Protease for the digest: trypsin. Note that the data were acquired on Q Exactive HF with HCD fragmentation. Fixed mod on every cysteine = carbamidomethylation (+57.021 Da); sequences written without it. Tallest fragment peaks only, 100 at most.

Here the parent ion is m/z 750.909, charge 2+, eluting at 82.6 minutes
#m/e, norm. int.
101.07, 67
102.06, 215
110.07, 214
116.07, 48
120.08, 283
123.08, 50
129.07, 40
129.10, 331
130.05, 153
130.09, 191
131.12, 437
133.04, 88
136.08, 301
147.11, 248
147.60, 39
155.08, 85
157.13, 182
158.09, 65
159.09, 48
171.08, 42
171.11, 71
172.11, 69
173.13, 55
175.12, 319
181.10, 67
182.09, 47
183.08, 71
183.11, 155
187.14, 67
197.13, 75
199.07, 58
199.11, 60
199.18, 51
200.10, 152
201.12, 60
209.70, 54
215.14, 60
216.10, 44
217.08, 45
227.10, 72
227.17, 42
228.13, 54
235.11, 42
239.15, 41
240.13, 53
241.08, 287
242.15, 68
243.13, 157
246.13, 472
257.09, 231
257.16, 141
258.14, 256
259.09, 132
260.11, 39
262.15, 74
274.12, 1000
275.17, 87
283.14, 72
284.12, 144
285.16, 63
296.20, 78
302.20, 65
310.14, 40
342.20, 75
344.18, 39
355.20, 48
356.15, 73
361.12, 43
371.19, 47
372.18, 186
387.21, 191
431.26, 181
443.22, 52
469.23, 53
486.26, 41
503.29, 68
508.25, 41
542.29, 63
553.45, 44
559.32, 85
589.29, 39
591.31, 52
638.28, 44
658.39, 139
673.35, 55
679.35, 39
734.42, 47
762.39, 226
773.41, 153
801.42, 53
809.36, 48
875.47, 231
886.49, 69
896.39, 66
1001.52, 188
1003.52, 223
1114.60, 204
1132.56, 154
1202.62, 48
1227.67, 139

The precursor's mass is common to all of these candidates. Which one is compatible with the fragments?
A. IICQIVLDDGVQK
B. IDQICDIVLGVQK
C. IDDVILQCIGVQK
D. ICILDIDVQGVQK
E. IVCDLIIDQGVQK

Choose D, ICILDIDVQGVQK. The b and y ions that match come to 6 for A, 3 for B, 4 for C, 11 for D and 4 for E.

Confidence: 99%
Peak labels: imm(Q) (101.07), y1-H2O (129.10), y1-NH3 (130.09), imm(C(cam)) (133.04), y1 (147.11), a2 (246.13), y2-H2O (257.16), y2-NH3 (258.14), b2 (274.12), y2 (275.17), internal VQG (285.16), internal ILD (342.20), b3 (387.21), y4 (431.26), internal DIDV (443.22), y5-NH3 (542.29), y5 (559.32), y6 (658.39), y7 (773.41), y8 (886.49), y9 (1001.52), y10 (1114.60)